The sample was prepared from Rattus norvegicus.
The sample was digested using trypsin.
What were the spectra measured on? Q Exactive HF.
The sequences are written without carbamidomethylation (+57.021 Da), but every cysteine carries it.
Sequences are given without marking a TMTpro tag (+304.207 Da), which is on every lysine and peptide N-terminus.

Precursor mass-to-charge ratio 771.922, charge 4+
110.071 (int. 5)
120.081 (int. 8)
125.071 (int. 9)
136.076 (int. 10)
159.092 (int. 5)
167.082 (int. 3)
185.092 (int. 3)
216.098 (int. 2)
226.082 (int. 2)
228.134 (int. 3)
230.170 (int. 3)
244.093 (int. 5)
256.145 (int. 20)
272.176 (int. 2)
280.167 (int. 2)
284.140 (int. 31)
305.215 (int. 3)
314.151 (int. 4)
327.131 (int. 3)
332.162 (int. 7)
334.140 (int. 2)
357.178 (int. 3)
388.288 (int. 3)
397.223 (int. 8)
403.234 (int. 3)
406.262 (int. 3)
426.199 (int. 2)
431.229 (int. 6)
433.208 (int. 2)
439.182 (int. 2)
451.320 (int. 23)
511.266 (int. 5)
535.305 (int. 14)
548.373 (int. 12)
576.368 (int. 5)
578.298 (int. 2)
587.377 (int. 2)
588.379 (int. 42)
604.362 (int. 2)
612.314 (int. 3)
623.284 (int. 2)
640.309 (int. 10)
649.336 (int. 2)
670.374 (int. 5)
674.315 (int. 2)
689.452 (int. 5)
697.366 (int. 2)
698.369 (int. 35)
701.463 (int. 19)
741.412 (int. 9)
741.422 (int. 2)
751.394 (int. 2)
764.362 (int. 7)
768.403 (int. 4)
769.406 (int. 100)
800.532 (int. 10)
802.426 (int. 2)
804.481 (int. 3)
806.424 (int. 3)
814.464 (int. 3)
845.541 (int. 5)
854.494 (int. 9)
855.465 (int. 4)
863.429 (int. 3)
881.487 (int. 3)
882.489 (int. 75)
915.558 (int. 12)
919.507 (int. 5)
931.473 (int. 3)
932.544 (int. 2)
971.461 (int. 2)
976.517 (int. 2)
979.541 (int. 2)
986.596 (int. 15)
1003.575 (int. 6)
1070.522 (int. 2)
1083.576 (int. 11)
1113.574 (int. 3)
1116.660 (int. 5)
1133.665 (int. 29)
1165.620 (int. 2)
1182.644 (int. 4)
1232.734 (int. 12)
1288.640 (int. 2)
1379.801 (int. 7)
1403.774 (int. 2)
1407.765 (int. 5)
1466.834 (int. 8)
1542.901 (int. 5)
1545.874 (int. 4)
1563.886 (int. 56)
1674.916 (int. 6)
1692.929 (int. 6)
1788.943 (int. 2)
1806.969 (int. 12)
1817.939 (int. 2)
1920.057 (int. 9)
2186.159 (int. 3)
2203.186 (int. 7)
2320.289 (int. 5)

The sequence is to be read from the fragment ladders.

The precursor, m/z 771.922 with charge state 4+, has neutral mass 3083.659 Da.

Starting from water plus a proton (19.018), the y series reads from the C-terminus:
y1 451.320: +432.302 = K(+304.21)
y2 588.379: +137.059 = H
y3 701.463: +113.084 = L/I
y4 800.532: +99.069 = V
y5 915.558: +115.026 = D
y6 986.596: +71.038 = A
y7 1133.665: +147.069 = F
y8 1232.734: +99.069 = V
y9 1379.801: +147.067 = F
y10 1466.834: +87.033 = S
y11 1563.886: +97.052 = P
y12 1692.929: +129.043 = E
y13 1806.969: +114.040 = N
y14 1920.057: +113.088 = L/I
y16 2203.186: +283.129 = perhaps P + W (order unknown)
Going from the last y ion to the whole peptide (MH+): 881.48 = an open gap

b series read N-terminus first; origin at a proton (1.007):
b1 406.262: +405.255 = T with the terminal +304.21
b2 535.305: +129.043 = E
b3 698.369: +163.064 = Y
b4 769.406: +71.037 = A
b5 882.489: +113.083 = L/I
b6 979.541: +97.052 = P
b7 1165.620: +186.079 = W

The peptide in the match is TEYAIPWLNEPSFVFADVIHK, at 3083.662 Da by calculation. These steps cannot tell L from I.

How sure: 0.99
Assigned peaks: 451.320 -> y1; 588.379 -> y2; 701.463 -> y3; 800.532 -> y4; 915.558 -> y5; 986.596 -> y6; 1133.665 -> y7; 1232.734 -> y8; 1379.801 -> y9; 1466.834 -> y10; 1563.886 -> y11; 1692.929 -> y12; 1806.969 -> y13; 1920.057 -> y14; 2203.186 -> y16; 406.262 -> b1; 535.305 -> b2; 698.369 -> b3; 769.406 -> b4; 882.489 -> b5; 979.541 -> b6; 1165.620 -> b7; 1545.874 -> y11-H2O; 1674.916 -> y12-H2O; 2186.159 -> y16-NH3; 751.394 -> b4-H2O; 670.374 -> a3; 741.412 -> a4; 854.494 -> a5; 167.082 -> int. PS-H2O; 185.092 -> int. PS; 216.098 -> int. NE-CO; 226.082 -> int. NE-H2O; 228.134 -> int. LN; 244.093 -> int. NE; 256.145 -> int. PW-CO; 284.140 -> int. PW; 314.151 -> int. PSF-H2O; 332.162 -> int. PSF; 334.140 -> int. FAD; 357.178 -> int. LNE; 397.223 -> int. IPW; 431.229 -> int. PSFV; 433.208 -> int. VFAD; 511.266 -> int. PWLN; 578.298 -> int. PSFVF; 640.309 -> int. PWLNE; 649.336 -> int. PSFVFA; 110.071 -> immonium H; 120.081 -> immonium F; 136.076 -> immonium Y; 159.092 -> immonium W; 305.215 -> tag ion
Likely co-fragmented peptide: ASLLDQALPNDVLFSSTYPSLPK, charge 4, m/z 771.93; its peaks: 548.373 -> y2; 576.368 -> b3; 689.452 -> b4; 804.481 -> b5; 845.541 -> y5; 932.544 -> b6; 1003.575 -> b7; 1116.660 -> b8